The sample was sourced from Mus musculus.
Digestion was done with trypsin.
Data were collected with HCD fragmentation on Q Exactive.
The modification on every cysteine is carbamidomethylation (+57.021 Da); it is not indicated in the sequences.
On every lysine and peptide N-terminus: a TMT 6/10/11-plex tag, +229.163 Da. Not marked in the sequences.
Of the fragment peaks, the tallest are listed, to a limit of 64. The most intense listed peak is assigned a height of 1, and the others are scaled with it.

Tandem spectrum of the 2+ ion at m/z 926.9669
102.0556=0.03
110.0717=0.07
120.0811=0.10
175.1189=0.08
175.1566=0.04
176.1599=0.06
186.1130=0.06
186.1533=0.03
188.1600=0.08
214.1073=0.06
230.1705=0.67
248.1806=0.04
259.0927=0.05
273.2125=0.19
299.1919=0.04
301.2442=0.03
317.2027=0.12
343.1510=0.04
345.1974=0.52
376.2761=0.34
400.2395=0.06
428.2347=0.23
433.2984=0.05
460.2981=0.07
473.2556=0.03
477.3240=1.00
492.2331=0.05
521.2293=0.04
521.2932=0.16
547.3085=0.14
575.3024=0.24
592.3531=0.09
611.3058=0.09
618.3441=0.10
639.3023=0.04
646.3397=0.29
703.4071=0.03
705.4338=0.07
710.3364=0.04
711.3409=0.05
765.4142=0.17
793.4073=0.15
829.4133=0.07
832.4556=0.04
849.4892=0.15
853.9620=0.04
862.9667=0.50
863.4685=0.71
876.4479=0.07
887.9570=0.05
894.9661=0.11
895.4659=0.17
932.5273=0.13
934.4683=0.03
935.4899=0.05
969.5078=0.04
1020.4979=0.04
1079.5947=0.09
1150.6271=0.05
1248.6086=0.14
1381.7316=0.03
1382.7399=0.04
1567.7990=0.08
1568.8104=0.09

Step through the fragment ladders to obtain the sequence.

With m/z 926.9669 and charge 2+, the precursor has a neutral mass of 1851.919 Da.

The y-ion series, read from the C-terminus, with a start of 19.018 (water plus a proton):
y1 376.2761: +357.2583 = K(+229.16)
y2 477.3240: +101.0479 = T
y3 592.3531: +115.0291 = D
y4 705.4338: +113.0807 = L/I
y6 849.4892: +144.0554 = tentatively G + S, order unknown
Delta mass, final y ion to intact peptide (MH+): 1003.44 = a stretch that the mass alone does not identify

Reading from the N-terminal end, the b series starts at a proton (1.007):
b1 345.1974: +344.1901 = D with the terminal +229.16
b2 492.2331: +147.0357 = M(+15.99)
b3 639.3023: +147.0692 = F
b4 710.3364: +71.0341 = A

From b 710.3364, y 849.4892 and the neutral mass: 294.11 = tentatively F + M(+15.99), or M + Y, order unknown

Sequence with mass gaps: DM(+15.99)FA[294.11][144.0554]LDTK. I and L are not distinguished.

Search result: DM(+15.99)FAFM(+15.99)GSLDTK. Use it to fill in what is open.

Gap 294.11 -> FM(+15.99) (294.104)
Gap 144.0554 -> GS (144.053)
Peptide mass: 1851.915 Da (calculated).

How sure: 99%
What each peak is: immonium F (120.0811) | tag ion (230.1705) | a1 (317.2027) | b1 (345.1974) | y1 (376.2761) | b2-CH4SO (428.2347) | y2-NH3 (460.2981) | y2 (477.3240) | b2 (492.2331) | b3-CH4SO (575.3024) | y3 (592.3531) | a3 (611.3058) | b3 (639.3023) | b4-CH4SO (646.3397) | y4 (705.4338) | b4 (710.3364) | b5-CH4SO (793.4073) | y6-NH3 (832.4556) | y6 (849.4892) | parent-CH4SO²⁺ (894.9661) | parent-CH4SO²⁺ iso1 (895.4659) | y7-CH4SO (932.5273) | y8-CH4SO (1079.5947) | y9-CH4SO (1150.6271)